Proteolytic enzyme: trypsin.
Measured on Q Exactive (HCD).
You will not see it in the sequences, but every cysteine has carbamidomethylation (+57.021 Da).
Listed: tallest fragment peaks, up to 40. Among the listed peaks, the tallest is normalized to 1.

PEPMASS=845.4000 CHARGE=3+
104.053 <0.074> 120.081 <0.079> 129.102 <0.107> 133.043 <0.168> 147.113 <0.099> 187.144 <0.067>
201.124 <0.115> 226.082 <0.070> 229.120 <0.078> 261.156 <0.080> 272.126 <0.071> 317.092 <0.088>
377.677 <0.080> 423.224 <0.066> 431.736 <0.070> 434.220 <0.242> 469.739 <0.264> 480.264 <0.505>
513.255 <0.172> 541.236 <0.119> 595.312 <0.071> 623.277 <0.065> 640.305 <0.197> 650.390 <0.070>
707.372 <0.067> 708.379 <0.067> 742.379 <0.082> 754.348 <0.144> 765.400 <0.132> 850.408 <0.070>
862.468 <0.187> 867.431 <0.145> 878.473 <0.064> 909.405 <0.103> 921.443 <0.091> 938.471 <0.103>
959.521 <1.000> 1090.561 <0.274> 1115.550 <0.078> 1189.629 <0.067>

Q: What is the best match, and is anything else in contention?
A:
1. PNSNQVNLASCCVMPPDLTAFAK, probability 0.99

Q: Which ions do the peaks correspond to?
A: immonium M = 104.053; immonium F = 120.081; y1-H2O = 129.102; immonium C(cam) = 133.043; y1 = 147.113; y2-NH3 = 201.124; int DL = 229.120; y8-NH3^2+ = 423.224; y8^2+ = 431.736; y9^2+ = 480.264; b5 = 541.236; y11^2+ = 595.312; b6-NH3 = 623.277; b6 = 640.305; y6 = 650.390; b7 = 754.348; b8-NH3 = 850.408; y8 = 862.468; b8 = 867.431; b9-NH3 = 921.443; b9 = 938.471; y9 = 959.521; y10 = 1090.561; y11 = 1189.629

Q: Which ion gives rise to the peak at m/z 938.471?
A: mz=938.471; ion=b9; description=the first 9 residues (PNSNQVNLA), charge 1+

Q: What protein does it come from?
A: Glutamate--cysteine ligase regulatory subunit (GCLM, P48507, Homo sapiens), residues 183 to 205; number of other genes with the same peptide: 1.

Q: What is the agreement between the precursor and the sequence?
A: m/z (calc) = 845.3994; error = +0.7 ppm.